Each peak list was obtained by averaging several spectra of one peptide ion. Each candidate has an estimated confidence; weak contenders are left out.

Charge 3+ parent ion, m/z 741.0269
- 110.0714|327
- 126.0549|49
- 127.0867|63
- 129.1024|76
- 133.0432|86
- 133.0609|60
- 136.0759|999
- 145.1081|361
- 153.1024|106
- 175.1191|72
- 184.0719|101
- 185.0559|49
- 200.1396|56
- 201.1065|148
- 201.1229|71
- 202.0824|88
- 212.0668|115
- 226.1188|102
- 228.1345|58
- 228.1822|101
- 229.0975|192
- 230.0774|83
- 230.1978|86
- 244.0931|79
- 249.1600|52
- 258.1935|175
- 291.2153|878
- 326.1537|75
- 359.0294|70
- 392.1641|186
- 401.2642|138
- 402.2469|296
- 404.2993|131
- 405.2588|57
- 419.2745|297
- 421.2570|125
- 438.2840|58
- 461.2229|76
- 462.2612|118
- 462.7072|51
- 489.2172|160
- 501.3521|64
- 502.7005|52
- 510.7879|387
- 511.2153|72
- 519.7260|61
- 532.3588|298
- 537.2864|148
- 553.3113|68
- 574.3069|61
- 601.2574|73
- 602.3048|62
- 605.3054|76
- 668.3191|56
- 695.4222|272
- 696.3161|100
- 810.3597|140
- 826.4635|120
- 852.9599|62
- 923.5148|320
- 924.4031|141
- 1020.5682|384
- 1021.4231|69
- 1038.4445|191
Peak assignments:
291.2153 → y1
419.2745 → y2
532.3588 → y3
695.4222 → y4
826.4635 → y5
923.5148 → y6
462.2612 → y6 2+
1020.5682 → y7
510.7879 → y7 2+
258.1935 → b1
421.2570 → b2
696.3161 → b4
810.3597 → b5
924.4031 → b6
1038.4445 → b7
401.2642 → y2-H2O
402.2469 → y2-NH3
1021.4231 → b7-NH3
230.1978 → a1
668.3191 → a4
229.0975 → NN internal
326.1537 → PPM internal
392.1641 → PMY internal
489.2172 → NNYP internal
602.3048 → PPMYI internal
133.0432 → imm. C(cam)
136.0759 → imm. Y
145.1081 → cleaved tag
Possible peptides:
1. (+144.10)-IYDC(+57.02)NNNYPPMYIQK(+144.10) 0.99
Formula: C94[13C]6H149N23[15N]2O28S2
Share of listed intensity explained: 69%
Residues the ladder does not order: D3-C4

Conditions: The sample derives from Plasmodium falciparum. Fragmentation mode: HCD.